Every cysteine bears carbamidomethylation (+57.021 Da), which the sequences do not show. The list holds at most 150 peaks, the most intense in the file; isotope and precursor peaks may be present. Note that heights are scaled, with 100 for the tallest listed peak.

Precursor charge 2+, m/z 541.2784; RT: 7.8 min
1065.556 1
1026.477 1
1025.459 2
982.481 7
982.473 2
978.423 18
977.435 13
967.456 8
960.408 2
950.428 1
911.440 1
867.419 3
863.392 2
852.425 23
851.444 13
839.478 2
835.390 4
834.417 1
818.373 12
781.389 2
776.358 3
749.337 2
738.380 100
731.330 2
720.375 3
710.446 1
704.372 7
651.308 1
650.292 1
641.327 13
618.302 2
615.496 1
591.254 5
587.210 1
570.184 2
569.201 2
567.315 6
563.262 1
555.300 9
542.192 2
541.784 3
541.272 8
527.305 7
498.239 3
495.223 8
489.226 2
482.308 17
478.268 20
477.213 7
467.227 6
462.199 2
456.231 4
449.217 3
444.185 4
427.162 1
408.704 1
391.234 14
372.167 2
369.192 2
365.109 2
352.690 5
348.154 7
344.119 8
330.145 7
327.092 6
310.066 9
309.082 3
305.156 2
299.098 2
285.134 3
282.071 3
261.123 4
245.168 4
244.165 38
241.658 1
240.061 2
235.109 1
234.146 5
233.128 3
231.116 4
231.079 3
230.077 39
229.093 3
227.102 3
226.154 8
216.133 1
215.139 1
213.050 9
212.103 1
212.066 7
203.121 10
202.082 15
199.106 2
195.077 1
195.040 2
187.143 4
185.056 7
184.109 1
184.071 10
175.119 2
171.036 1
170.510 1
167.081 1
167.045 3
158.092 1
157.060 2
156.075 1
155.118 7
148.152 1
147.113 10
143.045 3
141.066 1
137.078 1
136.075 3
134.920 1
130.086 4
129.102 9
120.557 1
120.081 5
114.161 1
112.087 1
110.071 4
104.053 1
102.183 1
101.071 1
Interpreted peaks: 147.113 = y1; 234.146 = y2; 567.315 = y5; 704.372 = y6; 352.690 = y6++; 851.444 = y7; 982.481 = y8; 231.116 = b2; 749.337 = b6; 129.102 = y1-H2O; 130.086 = y1-NH3; 216.133 = y2-H2O; 834.417 = y7-NH3; 731.330 = b6-H2O; 203.121 = a2; 104.053 = imm M; 110.071 = imm H; 120.081 = imm F
Plausible peptides:
#1 VMFHSFVSK (90%)
PTMs: none; Formula: C51H76N12O12S; Calculated monoisotopic mass: 1080.5426 Da; Cleavages seen: 7 of 8
Looks chimeric with: RQNGVPEENLPPIR (3+), giving 175.119 = y1; 456.231 = b4; 482.308 = y4; 555.300 = b5; 781.389 = b7

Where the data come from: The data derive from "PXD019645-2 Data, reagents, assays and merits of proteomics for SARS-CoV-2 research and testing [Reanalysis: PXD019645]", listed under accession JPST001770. Digestion enzyme: trypsin. Acquisition was done on Orbitrap Fusion Lumos.